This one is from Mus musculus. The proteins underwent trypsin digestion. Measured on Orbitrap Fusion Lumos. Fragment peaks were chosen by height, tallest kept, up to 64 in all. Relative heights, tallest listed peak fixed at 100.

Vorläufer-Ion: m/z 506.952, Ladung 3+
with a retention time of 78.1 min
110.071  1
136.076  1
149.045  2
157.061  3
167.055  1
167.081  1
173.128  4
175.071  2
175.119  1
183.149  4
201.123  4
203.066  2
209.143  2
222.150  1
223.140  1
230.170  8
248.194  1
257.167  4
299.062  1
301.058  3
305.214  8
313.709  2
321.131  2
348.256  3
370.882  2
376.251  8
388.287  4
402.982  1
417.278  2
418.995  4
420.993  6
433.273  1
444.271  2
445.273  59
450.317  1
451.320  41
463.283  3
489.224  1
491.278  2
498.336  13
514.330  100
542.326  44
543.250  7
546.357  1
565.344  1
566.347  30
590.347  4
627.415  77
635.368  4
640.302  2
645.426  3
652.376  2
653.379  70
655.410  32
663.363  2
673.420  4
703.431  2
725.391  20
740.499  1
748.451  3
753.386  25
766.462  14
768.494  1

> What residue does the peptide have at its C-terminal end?
K, lysine.

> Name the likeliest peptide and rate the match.
(tmtpro)-AS(ph)PLLSDK(tmtpro) - 0.99

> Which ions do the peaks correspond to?
| m/z | ion |
|---|---|
| 451.32 | y1 +K(tmtpro) |
| 566.35 | y2 +D |
| 653.38 | y3 +S |
| 766.46 | y4 +L |
| 376.25 | b1 +(tmtpro)-A |
| 543.25 | b2 +S(ph) |
| 640.30 | b3 +P |
| 753.39 | b4 +L |
| 635.37 | y3-H2O |
| 748.45 | y4-H2O |
| 445.27 | b2-H3PO4 |
| 542.33 | b3-H3PO4 |
| 655.41 | b4-H3PO4 |
| 768.49 | b5-H3PO4 |
| 348.26 | a1 |
| 725.39 | a4 |
| 173.13 | internal LS-CO |
| 175.07 | internal SD-CO |
| 201.12 | internal LS |
| 203.07 | internal SD |
| 305.21 | cleaved tag |

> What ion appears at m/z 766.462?
m/z 766.462 is y4: the last 4 residues (LSDK), charge 1+.

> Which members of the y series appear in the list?
y1, y2, y3 and y4.

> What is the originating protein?
Dedicator of cytokinesis protein 4 (Dock4, P59764), residues 1708 to 1715.

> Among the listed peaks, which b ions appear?
b1, b2, b3 and b4.